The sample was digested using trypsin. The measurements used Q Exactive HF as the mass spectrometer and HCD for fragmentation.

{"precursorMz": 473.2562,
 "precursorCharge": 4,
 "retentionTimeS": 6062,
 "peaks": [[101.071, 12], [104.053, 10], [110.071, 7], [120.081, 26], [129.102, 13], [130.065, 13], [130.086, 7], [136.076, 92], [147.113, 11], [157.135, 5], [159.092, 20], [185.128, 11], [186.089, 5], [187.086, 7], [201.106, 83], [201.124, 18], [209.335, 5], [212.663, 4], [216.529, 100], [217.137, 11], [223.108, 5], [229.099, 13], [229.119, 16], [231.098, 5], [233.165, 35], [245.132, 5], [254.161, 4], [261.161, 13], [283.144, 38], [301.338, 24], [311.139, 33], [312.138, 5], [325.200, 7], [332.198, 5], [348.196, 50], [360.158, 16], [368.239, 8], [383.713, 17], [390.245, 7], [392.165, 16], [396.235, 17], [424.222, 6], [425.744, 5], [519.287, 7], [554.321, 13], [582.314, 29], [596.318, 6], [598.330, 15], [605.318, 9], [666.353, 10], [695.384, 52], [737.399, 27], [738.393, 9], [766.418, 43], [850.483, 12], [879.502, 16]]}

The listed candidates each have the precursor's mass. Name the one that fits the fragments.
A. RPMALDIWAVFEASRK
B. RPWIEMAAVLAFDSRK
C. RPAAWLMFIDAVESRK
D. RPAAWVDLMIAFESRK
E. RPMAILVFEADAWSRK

D

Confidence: almost certain
Interpreted peaks: 283.144 b5-NH3^2; 582.314 b5; 737.399 y6; 120.081 imm F; 159.092 imm W; 396.235 b4; 360.158 internal-DLM; 554.321 a5; 129.102 y1-H2O; 850.483 y7; 147.113 y1; 666.353 y5; 104.053 imm M; 605.318 y10^2; 368.239 a4; 130.086 y1-NH3; 325.200 b3; 519.287 y4; 390.245 y3; 596.318 y10-H2O^2; 332.198 internal-IAF; 425.744 y7^2; 254.161 b2